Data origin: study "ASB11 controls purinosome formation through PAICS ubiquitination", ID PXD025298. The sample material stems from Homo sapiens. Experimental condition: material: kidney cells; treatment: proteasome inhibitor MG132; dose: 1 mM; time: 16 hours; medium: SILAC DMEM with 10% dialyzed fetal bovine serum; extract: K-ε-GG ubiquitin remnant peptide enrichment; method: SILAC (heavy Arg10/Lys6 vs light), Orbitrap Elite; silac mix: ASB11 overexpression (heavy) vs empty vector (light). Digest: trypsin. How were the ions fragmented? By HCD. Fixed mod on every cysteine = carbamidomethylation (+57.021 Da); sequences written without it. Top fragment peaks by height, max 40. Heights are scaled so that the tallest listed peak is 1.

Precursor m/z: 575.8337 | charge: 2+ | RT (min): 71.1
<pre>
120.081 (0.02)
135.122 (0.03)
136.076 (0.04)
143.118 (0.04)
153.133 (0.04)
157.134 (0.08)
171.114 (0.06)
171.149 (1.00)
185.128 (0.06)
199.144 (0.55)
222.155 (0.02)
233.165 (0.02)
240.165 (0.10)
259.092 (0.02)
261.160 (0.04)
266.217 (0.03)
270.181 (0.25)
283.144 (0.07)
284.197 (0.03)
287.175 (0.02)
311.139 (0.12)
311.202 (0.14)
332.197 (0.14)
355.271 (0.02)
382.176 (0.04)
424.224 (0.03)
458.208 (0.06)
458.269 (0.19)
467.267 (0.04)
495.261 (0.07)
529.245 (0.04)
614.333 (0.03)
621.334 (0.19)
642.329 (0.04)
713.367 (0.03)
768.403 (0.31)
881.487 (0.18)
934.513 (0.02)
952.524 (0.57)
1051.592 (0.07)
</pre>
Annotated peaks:
y1 +K(+6.02) 153.133
y2 +S 240.165
y3 +A 311.202
y4 +F 458.269
y5 +Y 621.334
y6 +F 768.403
y7 +L 881.487
y8 +A 952.524
y9 +V 1051.592
b2 +VV 199.144
b3 +A 270.181
y1-H2O 135.122
y2-H2O 222.155
y8-H2O 934.513
a2 171.149
int VA-CO 143.118
int AL-CO 157.134
int VA 171.114
int AL 185.128
int LF-CO 233.165
int LF 261.160
int FY-CO 283.144
int VAL 284.197
int FY 311.139
int ALF 332.197
int YFA 382.176
int LFY 424.224
int FYF 458.208
int ALFY 495.261
int FYFA 529.245
immonium F 120.081
immonium Y 136.076
Interpretation: VVALFYFASK(+6.02) (confidence 0.99)
PTMs: a heavy SILAC label on K10; Molecular formula: C52[13C]6H85N11O13; Monoisotopic mass: 1149.6530 Da; Share of listed intensity explained: 96%; Bonds covered: 9 of 9; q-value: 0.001; Protein match: Apoptosis regulator BAX (BAX, Q07812); Precursor neutral mass: 1149.653 Da